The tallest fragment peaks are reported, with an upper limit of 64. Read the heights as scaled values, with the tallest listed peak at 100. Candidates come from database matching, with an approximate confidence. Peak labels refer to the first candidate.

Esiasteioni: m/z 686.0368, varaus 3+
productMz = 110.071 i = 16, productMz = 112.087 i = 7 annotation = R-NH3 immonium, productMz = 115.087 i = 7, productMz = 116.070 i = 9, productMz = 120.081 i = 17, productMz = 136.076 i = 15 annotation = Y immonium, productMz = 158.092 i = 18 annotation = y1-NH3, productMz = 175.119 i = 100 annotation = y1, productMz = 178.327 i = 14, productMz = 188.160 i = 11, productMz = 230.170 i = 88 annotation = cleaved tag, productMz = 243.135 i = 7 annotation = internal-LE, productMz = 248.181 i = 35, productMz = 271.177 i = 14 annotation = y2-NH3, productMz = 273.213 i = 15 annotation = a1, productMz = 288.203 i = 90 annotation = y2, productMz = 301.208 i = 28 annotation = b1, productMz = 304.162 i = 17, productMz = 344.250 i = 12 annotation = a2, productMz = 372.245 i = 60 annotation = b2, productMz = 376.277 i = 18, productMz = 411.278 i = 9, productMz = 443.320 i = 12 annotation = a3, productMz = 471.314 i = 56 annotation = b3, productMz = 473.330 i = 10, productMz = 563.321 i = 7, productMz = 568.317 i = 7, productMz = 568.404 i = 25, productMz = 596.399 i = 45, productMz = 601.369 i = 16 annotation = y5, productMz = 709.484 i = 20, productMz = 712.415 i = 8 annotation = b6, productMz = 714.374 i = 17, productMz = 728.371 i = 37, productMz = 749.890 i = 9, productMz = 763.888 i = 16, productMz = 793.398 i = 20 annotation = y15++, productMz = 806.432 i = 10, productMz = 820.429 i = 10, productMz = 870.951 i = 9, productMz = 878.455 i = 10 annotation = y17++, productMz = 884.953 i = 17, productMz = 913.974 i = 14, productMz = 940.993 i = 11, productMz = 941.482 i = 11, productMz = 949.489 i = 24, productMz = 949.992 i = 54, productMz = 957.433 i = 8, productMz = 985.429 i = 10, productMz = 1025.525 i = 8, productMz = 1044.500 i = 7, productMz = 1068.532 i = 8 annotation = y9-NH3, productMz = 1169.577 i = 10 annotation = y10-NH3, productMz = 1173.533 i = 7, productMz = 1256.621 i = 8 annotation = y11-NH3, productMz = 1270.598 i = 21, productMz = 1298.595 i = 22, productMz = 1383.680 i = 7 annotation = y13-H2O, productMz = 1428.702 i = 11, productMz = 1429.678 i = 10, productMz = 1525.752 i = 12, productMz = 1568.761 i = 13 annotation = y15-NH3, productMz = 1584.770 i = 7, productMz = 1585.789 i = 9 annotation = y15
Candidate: [+229.1629]-AAVPSGASTGIYEALELR with a sodium ion in place of a proton (+21.982 Da) (unlocalised) - tentative, 40% or none of these - tentative, 60%
Measured neutral mass: 2055.089 Da

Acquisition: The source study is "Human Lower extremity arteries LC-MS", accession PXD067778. The origin of the sample is Homo sapiens. Recorded for this sample: material: lower extremity artery. The digestion used trypsin. The fragmentation method was HCD, and the measurements were made on TripleTOF 5600.